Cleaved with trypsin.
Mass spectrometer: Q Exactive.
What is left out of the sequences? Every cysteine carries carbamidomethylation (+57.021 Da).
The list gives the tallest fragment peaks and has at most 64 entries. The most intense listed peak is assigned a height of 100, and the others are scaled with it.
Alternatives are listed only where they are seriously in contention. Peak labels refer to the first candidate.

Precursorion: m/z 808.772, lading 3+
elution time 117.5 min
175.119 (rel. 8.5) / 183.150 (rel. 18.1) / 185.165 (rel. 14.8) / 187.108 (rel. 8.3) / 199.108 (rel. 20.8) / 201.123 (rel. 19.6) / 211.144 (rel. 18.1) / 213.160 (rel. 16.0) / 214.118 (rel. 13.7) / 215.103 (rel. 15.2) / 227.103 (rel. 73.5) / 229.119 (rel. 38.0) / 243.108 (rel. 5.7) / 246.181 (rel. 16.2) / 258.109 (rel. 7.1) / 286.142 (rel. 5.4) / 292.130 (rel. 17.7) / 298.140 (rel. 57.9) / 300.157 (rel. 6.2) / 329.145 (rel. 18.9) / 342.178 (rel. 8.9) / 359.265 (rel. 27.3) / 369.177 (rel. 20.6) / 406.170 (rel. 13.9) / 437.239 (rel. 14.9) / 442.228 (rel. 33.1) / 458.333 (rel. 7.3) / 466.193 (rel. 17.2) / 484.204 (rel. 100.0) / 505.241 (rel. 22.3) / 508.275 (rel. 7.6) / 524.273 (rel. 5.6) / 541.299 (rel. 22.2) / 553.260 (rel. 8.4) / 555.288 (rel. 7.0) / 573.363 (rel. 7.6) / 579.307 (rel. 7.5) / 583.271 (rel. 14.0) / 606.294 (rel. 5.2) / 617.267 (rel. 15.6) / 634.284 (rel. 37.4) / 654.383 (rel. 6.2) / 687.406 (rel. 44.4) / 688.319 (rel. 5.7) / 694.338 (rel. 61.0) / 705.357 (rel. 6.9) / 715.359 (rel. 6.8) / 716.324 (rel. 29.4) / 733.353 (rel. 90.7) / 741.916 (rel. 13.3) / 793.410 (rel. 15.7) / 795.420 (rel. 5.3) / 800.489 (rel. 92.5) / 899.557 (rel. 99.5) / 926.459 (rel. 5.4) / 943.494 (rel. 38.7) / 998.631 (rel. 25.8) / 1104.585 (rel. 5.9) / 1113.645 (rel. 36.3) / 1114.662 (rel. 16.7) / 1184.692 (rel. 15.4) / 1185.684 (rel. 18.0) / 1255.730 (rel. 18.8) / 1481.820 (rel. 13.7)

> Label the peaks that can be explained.
m/z 246.181: y2 +VK
m/z 359.265: y3 +L
m/z 458.333: y4 +V
m/z 573.363: y5 +D
m/z 687.406: y6 +N
m/z 800.489: y7 +I
m/z 899.557: y8 +V
m/z 998.631: y9 +V
m/z 1113.645: y10 +D
m/z 1184.692: y11 +A
m/z 1255.730: y12 +A
m/z 1481.820: y14 +PE
m/z 229.119: b2 +VE
m/z 634.284: b5 +YQN
m/z 733.353: b6 +V
m/z 943.494: b8 +PL
m/z 716.324: b6-NH3
m/z 926.459: b8-NH3
m/z 201.123: a2
m/z 705.357: a6
m/z 183.150: int. PL-CO
m/z 185.165: int. VI-CO
m/z 187.108: int. DV-CO
m/z 199.108: int. PE-CO
m/z 211.144: int. PL
m/z 213.160: int. VI
m/z 214.118: int. NV
m/z 215.103: int. DV
m/z 227.103: int. PE
m/z 243.108: int. QN
m/z 258.109: int. AAD
m/z 286.142: int. ADV
m/z 292.130: int. YQ
m/z 298.140: int. PEA
m/z 329.145: int. NDV
m/z 342.178: int. QNV
m/z 369.177: int. PEAA
m/z 406.170: int. YQN
m/z 437.239: int. PLPE
m/z 442.228: int. VIND
m/z 484.204: int. PEAAD
m/z 505.241: int. YQNV
m/z 508.275: int. PLPEA
m/z 583.271: int. PEAADV

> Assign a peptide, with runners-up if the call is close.
#1 VEYQNVPLPEAADVVINDVLVK (99%)

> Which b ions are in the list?
b2, b5, b6 and b8.